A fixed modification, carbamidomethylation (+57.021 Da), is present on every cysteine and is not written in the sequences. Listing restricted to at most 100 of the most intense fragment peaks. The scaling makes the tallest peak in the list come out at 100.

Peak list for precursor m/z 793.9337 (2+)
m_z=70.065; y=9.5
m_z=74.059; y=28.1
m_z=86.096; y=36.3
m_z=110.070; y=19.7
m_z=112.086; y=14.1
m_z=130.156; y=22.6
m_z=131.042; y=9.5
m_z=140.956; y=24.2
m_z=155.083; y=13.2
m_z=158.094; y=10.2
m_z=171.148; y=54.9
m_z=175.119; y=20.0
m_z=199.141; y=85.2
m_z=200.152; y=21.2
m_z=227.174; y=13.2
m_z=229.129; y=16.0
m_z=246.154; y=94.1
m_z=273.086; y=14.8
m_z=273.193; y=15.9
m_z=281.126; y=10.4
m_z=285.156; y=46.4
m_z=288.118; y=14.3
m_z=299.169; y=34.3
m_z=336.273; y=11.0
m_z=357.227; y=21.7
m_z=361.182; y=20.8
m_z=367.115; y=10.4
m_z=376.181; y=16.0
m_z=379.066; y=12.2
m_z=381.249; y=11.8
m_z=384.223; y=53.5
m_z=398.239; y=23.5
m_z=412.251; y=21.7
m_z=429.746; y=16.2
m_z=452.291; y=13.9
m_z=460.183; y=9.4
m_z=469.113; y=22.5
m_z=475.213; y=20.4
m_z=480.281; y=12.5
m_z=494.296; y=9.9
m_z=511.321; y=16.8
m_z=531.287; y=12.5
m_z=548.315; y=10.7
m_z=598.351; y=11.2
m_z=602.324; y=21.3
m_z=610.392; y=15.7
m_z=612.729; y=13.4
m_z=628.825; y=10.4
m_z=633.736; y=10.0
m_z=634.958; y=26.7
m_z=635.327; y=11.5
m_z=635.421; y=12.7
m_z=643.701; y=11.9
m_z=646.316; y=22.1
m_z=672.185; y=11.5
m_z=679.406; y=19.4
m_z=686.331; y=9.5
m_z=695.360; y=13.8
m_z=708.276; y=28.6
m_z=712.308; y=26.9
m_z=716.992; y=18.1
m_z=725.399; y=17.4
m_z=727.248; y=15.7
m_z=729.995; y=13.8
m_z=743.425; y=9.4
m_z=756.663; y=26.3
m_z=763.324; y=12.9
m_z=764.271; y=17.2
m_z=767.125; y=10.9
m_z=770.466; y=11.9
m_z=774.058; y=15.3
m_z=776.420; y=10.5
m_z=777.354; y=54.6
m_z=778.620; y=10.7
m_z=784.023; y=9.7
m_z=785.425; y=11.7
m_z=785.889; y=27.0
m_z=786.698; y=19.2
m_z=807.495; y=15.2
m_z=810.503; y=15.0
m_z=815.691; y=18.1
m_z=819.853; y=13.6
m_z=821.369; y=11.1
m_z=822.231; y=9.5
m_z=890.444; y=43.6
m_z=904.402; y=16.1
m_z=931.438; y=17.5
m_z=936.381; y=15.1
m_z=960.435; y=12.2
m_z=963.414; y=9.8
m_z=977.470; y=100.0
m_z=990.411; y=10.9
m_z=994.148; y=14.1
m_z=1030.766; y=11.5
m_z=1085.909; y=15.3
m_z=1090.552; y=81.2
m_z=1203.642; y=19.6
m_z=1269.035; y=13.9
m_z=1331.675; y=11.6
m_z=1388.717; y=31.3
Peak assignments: {"y1 +R": 175.119, "y2 +A": 246.154, "y3 +D": 361.182, "y5 +GL": 531.287, "y6 +D": 646.316, "y7 +M": 777.354, "y8 +L": 890.444, "y9 +S": 977.470, "y10 +L": 1090.552, "y11 +L": 1203.642, "y11^2+": 602.324, "y13 +GQ": 1388.717, "b2 +VV": 199.141, "b4 +GQ": 384.223, "b6 +LL": 610.392, "b8 +SL": 810.503, "y1-17": 158.094, "y2-17": 229.129, "y9-17": 960.435, "b5-17": 480.281, "b7-18": 679.406, "a2": 171.148, "p-17^2+": 785.425, "int(LL)": 227.174, "int(VGQ)": 285.156, "int(GQL)": 299.169, "int(VGQL)": 398.239, "int(GQLL)": 412.251, "L/I immonium": 86.096, "R-17 immonium": 112.086}
Hits:
#1 VVGQLLSLMDGLDAR [near certain]
Calculated mass: 1585.8498 Da
Explained intensity: 49%
Bond coverage: 11 of 14
Neutral mass: 1585.853 Da

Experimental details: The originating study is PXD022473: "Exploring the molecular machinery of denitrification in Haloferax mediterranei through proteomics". This sample is of Haloferax mediterranei ATCC 33500 origin. Experimental condition: strain: R-4 (ATCC 33500); material: membrane fraction (detergent micelles); genotype: wild type; treatment: anaerobic with 50 mM nitrate (denitrifying); time: 6 days anaerobic incubation; medium: 20% salt water with 0.5% yeast extract; extract: Triton X-100 solubilised membrane proteins; method: reversed-phase peptide LC, positive ESI QTOF, Auto MS/MS. The digest was prepared with trypsin. Spectra were acquired by CID fragmentation.